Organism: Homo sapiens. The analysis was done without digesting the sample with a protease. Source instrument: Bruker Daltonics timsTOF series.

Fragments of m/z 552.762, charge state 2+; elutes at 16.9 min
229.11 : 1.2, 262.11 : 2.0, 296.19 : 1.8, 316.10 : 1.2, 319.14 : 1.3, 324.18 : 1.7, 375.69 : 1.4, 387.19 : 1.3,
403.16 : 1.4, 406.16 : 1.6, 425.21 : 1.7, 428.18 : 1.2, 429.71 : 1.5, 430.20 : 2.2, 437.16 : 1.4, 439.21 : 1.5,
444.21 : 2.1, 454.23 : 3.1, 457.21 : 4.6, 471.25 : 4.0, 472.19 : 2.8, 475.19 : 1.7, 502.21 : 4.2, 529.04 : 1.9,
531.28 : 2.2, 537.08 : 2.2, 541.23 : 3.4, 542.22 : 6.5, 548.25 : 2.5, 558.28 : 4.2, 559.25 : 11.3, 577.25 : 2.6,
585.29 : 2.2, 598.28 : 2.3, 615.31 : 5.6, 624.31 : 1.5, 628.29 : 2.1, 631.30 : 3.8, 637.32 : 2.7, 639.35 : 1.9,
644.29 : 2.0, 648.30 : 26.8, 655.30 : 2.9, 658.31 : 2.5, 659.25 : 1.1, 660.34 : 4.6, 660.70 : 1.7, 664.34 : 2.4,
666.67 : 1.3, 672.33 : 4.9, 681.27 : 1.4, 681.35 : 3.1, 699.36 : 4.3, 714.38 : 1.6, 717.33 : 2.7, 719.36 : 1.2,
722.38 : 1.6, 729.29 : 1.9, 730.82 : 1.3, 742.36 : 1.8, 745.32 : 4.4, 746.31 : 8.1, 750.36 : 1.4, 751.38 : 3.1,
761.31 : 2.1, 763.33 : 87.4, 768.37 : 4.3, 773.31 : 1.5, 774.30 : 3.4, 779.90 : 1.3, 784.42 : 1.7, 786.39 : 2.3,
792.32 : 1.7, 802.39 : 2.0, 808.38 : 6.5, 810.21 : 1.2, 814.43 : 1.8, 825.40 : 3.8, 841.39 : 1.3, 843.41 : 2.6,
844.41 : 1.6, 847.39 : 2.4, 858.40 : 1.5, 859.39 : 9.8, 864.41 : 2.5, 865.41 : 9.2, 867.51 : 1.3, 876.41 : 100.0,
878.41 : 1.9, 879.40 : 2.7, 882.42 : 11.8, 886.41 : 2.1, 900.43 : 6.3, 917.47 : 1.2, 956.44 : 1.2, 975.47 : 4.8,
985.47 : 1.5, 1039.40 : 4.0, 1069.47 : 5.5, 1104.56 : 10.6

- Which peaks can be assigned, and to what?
  262.11  y_2
319.14  y_3
324.18  b_3-H2O
387.19  internal KNSG
406.16  y_4
429.71  y_8-H2O^2+
430.20  y_8-NH3^2+
439.21  b_4-H2O
471.25  internal IDKN
648.30  y_6
681.35  b_6-H2O
699.36  b_6
745.32  y_7-H2O
746.31  y_7-NH3
763.33  y_7
768.37  b_7-H2O
786.39  b_7
825.40  b_8-H2O
843.41  b_8
844.41  b_8 isotope
858.40  y_8-H2O
859.39  y_8-NH3
876.41  y_8
882.42  b_9-H2O
900.43  b_9
975.47  y_9

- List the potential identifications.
  #1 EVIDKNSGGW, 0.99

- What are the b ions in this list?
  b6, b7, b8 and b9.